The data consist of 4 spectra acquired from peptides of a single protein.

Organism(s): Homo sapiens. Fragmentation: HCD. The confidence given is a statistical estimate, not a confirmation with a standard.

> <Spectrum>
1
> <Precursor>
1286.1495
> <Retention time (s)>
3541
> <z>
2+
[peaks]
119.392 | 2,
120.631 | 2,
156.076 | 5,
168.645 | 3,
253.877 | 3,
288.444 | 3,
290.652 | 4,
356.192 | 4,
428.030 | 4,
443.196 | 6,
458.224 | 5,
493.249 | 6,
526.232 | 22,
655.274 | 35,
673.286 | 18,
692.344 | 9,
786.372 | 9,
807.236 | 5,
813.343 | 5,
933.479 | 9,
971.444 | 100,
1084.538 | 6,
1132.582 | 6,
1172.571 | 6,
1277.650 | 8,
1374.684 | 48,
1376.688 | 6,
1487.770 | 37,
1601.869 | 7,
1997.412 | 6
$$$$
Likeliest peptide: [Gln->pyro-Glu]-QVTMTELNAIIGQQQLQAQHLSH (0.99)
Assignments: y1 = 156.076 | y3 = 356.192 | b4 = 443.196 | internal TELN = 458.224 | y4 = 493.249 | b5-H2O = 526.232 | b6-H2O = 655.274 | b6 = 673.286 | y6 = 692.344 | b7 = 786.372 | y8 = 933.479 | b9 = 971.444 | b10 = 1084.538 | y10-NH3 = 1172.571 | precursor-NH3²⁺ = 1277.650 | y12 = 1374.684 | y13 = 1487.770

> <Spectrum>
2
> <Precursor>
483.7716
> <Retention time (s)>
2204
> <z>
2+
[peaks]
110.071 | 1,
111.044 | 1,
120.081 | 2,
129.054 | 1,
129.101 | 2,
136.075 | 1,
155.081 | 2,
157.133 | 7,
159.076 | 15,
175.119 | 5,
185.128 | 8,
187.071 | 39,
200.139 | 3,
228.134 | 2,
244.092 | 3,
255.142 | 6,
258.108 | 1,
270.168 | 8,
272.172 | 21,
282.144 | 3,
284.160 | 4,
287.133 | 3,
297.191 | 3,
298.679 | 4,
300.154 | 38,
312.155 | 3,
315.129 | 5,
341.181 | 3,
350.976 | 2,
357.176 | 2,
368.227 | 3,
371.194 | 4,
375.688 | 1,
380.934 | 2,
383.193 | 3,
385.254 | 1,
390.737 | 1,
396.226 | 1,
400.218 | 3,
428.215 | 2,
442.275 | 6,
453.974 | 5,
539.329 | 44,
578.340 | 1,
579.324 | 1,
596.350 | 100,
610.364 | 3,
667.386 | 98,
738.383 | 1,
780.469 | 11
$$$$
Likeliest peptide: DALAGPGIPR (0.99)
Assignments: internal GP = 155.081 | internal AL-CO = 157.133 | a2 = 159.076 | y1 = 175.119 | internal AL = 185.128 | b2 = 187.071 | y2-NH3 = 255.142 | y5²⁺ = 270.168 | y2 = 272.172 | b3-H2O = 282.144 | y6²⁺ = 298.679 | b3 = 300.154 | y3-NH3 = 368.227 | b4 = 371.194 | y3 = 385.254 | y8²⁺ = 390.737 | a5 = 400.218 | b5 = 428.215 | y4 = 442.275 | y5 = 539.329 | y6-NH3 = 579.324 | y6 = 596.350 | y7 = 667.386 | y8 = 780.469

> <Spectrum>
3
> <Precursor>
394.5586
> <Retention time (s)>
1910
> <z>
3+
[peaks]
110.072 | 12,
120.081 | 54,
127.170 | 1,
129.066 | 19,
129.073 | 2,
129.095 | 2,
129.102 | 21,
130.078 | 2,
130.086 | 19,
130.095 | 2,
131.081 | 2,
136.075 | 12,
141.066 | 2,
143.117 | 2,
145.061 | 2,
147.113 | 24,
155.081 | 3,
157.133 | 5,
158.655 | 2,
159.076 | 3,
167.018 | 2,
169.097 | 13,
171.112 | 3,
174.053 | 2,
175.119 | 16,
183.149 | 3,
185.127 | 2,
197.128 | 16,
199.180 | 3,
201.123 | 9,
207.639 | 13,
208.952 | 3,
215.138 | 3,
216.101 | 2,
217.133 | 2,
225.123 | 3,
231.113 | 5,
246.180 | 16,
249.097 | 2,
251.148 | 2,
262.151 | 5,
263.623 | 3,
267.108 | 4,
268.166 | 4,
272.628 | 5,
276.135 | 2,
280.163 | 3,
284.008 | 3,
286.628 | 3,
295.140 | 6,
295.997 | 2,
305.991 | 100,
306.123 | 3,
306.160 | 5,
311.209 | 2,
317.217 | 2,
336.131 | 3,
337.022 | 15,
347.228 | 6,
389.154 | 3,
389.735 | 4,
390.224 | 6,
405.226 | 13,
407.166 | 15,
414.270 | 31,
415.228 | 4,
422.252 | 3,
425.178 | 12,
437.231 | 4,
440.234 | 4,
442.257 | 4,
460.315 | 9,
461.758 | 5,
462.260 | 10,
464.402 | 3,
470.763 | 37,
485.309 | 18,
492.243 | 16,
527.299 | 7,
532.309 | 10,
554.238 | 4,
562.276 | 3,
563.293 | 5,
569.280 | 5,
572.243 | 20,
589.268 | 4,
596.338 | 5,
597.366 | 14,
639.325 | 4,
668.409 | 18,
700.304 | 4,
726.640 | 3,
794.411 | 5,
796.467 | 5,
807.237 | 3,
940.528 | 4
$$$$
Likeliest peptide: GALGSQAHLTVK (0.99)
Assignments: imm(H) = 110.072 | b2 = 129.066 | y1-H2O = 129.102 | y1-NH3 = 130.086 | y1 = 147.113 | y2 = 246.180 | y3 = 347.228 | y7-H2O²⁺ = 389.735 | y7-NH3²⁺ = 390.224 | y8²⁺ = 442.257 | y4 = 460.315 | y9-H2O²⁺ = 461.758 | y9²⁺ = 470.763 | y10²⁺ = 527.299 | y5 = 597.366 | y6 = 668.409 | y7 = 796.467 | y9 = 940.528

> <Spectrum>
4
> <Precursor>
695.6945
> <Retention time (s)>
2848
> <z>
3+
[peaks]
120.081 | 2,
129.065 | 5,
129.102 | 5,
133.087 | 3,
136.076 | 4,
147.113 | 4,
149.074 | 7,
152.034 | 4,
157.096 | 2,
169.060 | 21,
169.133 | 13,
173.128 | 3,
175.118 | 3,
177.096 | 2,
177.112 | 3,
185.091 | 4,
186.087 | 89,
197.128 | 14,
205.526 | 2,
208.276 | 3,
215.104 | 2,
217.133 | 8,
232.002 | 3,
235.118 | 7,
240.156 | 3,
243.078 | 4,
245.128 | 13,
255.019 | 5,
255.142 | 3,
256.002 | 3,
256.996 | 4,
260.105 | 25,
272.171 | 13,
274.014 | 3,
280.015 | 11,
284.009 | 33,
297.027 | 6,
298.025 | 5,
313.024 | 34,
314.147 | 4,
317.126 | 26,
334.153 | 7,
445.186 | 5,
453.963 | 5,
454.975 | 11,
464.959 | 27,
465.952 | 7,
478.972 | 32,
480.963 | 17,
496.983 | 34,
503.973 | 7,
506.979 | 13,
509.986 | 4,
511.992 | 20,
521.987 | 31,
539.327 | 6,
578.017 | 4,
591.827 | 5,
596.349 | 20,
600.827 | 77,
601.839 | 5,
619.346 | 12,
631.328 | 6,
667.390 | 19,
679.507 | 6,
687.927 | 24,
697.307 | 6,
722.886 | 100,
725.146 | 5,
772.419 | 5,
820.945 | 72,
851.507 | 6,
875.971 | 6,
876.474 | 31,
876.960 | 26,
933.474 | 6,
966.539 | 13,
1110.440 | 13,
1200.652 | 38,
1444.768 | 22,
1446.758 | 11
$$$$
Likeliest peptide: GQMQPVPFPHDALAGPGIPR (0.99)
Assignments: imm(F) = 120.081 | internal AG = 129.065 | b2-NH3 = 169.060 | internal PV-CO = 169.133 | y1 = 175.118 | b2 = 186.087 | internal PV = 197.128 | internal PF-CO = 217.133 | internal PH = 235.118 | internal PF = 245.128 | y2-NH3 = 255.142 | internal QM = 260.105 | y2 = 272.171 | b3 = 317.126 | b4 = 445.186 | y5 = 539.327 | y12-H2O²⁺ = 591.827 | y6 = 596.349 | y12²⁺ = 600.827 | y7 = 667.390 | y14²⁺ = 722.886 | y15²⁺ = 772.419 | y16²⁺ = 820.945 | y9 = 851.507 | y17-H2O²⁺ = 875.971 | y10 = 966.539 | y12 = 1200.652 | y14 = 1444.768

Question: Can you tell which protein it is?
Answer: Transducin-like enhancer protein 3 (TLE3, Q04726).

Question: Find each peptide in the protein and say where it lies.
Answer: QVTMTELNAIIGQQQLQAQHLSH (113-135), GALGSQAHLTVK (170-181), GQMQPVPFPHDALAGPGIPR (456-475), DALAGPGIPR (466-475).

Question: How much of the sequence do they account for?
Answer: 55 of the 772 residues, or 7%.